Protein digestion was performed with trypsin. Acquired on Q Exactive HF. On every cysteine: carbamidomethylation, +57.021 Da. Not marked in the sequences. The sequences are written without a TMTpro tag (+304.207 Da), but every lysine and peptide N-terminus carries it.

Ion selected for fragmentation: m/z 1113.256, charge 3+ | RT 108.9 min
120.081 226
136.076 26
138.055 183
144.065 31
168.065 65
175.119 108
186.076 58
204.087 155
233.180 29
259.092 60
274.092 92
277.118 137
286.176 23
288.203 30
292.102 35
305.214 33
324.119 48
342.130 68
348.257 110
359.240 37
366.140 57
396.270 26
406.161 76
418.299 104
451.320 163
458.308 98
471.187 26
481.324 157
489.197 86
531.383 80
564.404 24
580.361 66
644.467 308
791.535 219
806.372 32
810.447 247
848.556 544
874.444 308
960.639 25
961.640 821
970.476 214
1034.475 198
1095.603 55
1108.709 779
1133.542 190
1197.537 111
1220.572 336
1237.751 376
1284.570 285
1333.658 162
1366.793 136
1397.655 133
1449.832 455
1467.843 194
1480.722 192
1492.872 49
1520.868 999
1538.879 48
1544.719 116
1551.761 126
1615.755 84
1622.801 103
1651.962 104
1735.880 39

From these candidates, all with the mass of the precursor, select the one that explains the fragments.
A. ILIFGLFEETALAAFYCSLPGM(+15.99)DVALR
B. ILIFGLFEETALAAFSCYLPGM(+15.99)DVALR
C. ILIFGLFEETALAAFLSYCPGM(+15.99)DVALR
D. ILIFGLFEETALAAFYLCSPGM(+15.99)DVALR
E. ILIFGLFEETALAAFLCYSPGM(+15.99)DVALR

The answer is C. b and y ions with a match: 20 for A, 20 for B, 23 for C, 20 for D and 21 for E.

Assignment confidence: secure, 99%
Peak annotations: y_1 = 175.119, y_2 = 288.203, y_3 = 359.240, y_4 = 458.308, y_8 = 874.444, y_9 = 1034.475, y_10 = 1197.537, y_11 = 1284.570, y_12 = 1397.655, y_13 = 1544.719, y_14 = 1615.755, b_1 = 418.299, b_2 = 531.383, b_3 = 644.467, b_4 = 791.535, b_5 = 848.556, b_6 = 961.640, b_7 = 1108.709, b_8 = 1237.751, b_9 = 1366.793, b_10 = 1467.843, b_11 = 1538.879, b_12 = 1651.962, y_8-64 = 810.447, y_9-64 = 970.476, y_10-64 = 1133.542, y_11-64 = 1220.572, y_12-64 = 1333.658, y_13-64 = 1480.722, y_14-64 = 1551.761, y_15-64 = 1622.801, y_16-64 = 1735.880, b_10-18 = 1449.832, b_11-18 = 1520.868, int(EE) = 259.092, int(FE) = 277.118, int(TAL) = 286.176, int(FEE) = 406.161, imm F = 120.081, imm Y = 136.076, intact tag = 305.214